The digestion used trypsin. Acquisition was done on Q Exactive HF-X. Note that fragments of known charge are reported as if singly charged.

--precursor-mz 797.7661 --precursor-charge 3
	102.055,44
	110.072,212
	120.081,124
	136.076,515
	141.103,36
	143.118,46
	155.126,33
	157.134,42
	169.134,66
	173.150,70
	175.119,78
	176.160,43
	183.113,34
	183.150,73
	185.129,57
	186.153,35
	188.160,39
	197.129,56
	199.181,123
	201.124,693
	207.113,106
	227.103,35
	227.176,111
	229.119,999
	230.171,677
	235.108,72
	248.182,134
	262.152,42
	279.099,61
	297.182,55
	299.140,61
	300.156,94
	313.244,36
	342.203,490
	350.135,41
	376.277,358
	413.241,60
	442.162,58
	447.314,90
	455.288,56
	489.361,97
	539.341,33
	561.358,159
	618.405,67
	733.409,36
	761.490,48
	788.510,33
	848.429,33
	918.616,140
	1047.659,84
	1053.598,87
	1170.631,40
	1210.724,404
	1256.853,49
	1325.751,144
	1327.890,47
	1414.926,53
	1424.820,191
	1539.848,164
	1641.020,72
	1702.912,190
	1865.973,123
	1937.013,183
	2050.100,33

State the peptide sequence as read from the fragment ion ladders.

Precursor m/z 797.7661, charge 3+, neutral mass 2390.276 Da.

Series: y; read from: C-terminus; start: water plus a proton (19.018):
y1 376.277: +357.259 = K(+229.16)
y2 447.314: +71.037 = A
y3 561.358: +114.044 = N
y4 918.616: +357.258 = K(+229.16)
y5 1047.659: +129.043 = E
y6 1210.724: +163.065 = Y
y7 1325.751: +115.027 = D
y8 1424.820: +99.069 = V
y9 1539.848: +115.028 = D
y10 1702.912: +163.064 = Y
y11 1865.973: +163.061 = Y
y12 1937.013: +71.040 = A
y13 2050.100: +113.087 = L/I
The gap from the last y ion to the whole peptide (MH+) is 341.18, which corresponds to a gap, not read here

b series, reading in from the N-terminus, initial value a proton (1.007):
b2 229.119: +228.112 = perhaps D + L/I, or E + V, or M + P (order unknown)
b3 342.203: +113.084 = L/I
b4 455.288: +113.085 = L/I

These singly charged ions give only part of the sequence: [gap 228.112]LLAYYDVDYEK[+229.1629]NAK[+229.1629]. Mass does not tell L from I, so L stands for either.

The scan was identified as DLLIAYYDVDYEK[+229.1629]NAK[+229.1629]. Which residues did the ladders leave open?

228.112 Da is DL, whose residues add up to 228.111.
Peptide mass: 2390.278 Da (calculated).

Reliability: near certain, 99%
Explained peaks:
  102.055 imm E
  136.076 imm Y
  157.134 IA-CO internal
  185.129 IA internal
  199.181 LL-CO internal
  201.124 a2
  207.113 AY-CO internal
  227.176 LL internal
  229.119 b2
  230.171 whole tag
  235.108 AY internal
  279.099 YD internal
  342.203 b3
  376.277 y1
  442.162 YYD internal
  447.314 y2
  455.288 b4
  561.358 y3
  918.616 y4
  1047.659 y5
  1210.724 y6
  1325.751 y7
  1424.820 y8
  1539.848 y9
  1702.912 y10
  1865.973 y11
  1937.013 y12
  2050.100 y13